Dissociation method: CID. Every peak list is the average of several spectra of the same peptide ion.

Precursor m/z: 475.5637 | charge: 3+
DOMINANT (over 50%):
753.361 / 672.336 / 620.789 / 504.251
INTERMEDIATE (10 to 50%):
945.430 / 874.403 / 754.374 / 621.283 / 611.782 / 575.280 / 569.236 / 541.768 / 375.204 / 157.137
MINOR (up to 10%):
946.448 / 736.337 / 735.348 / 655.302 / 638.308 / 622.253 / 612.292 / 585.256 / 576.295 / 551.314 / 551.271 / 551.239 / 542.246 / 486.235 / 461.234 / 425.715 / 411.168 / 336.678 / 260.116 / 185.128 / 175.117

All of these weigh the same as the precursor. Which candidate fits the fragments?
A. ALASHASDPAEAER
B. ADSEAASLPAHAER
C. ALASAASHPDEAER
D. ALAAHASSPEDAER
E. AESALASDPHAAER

The answer is ALASHASDPAEAER, option A. The number of matched b and y ions is 17 for A, 3 for B, 8 for C, 5 for D and 2 for E.

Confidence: almost certain
Peak annotations: 753.361 = b8 | 504.251 = y4 | 620.789 = y12(2+) | 672.336 = y6 | 575.280 = y5 | 375.204 = y3 | 157.137 = a2 | 621.283 = y12(2+) 13C | 874.403 = y8 | 945.430 = y9 | 754.374 = b8 13C | 541.768 = y10(2+) | 611.782 = y12-H2O(2+) | 411.168 = int HASD | 486.235 = y4-H2O | 185.128 = b2 | 425.715 = b9(2+) | 551.314 = b6 | 336.678 = y6(2+) | 735.348 = b8-H2O | 175.117 = y1 | 461.234 = b10(2+) | 946.448 = y9 13C | 638.308 = b7 | 585.256 = y11(2+) | 655.302 = y6-NH3 | 612.292 = y12-NH3(2+)